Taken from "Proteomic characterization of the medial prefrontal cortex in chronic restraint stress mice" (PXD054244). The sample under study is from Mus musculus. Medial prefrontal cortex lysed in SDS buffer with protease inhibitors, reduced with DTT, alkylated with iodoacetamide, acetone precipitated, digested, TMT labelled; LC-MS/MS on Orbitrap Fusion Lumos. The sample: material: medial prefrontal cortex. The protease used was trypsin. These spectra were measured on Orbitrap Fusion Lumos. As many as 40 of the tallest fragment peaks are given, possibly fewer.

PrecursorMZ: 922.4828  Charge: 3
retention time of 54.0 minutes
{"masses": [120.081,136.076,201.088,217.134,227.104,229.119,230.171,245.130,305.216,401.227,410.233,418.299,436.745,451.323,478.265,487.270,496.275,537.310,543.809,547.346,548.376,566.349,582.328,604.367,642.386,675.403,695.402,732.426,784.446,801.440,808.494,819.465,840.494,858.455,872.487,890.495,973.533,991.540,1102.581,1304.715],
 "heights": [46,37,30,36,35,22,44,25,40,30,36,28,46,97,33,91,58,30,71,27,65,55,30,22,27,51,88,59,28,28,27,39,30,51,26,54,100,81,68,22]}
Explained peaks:
- 120.081: imm F
- 136.076: imm Y
- 201.088: internal-AE
- 217.134: internal-PF-CO
- 229.119: internal-EV
- 245.130: internal-PF
- 305.216: whole tag
- 418.299: b1
- 451.323: y1
- 547.346: b2
- 566.349: y2
- 604.367: b3
- 675.403: b4
- 695.402: y3
- 732.426: b5
- 801.440: b6-H2O
- 819.465: b6
- 858.455: y4
- 872.487: b7-H2O
- 890.495: b7
- 973.533: b8-H2O
- 991.540: b8
- 1102.581: y6
- 1304.715: b11
Best candidate: (tmtpro)-LEGAGSATIAEVEMPFYEDK(tmtpro), near certain
Modifications: a TMTpro tag on the N-terminus and a TMTpro tag on K20
Mass error: +5.0 ppm
Matched intensity: 62%
Precursor neutral mass: 2764.427 Da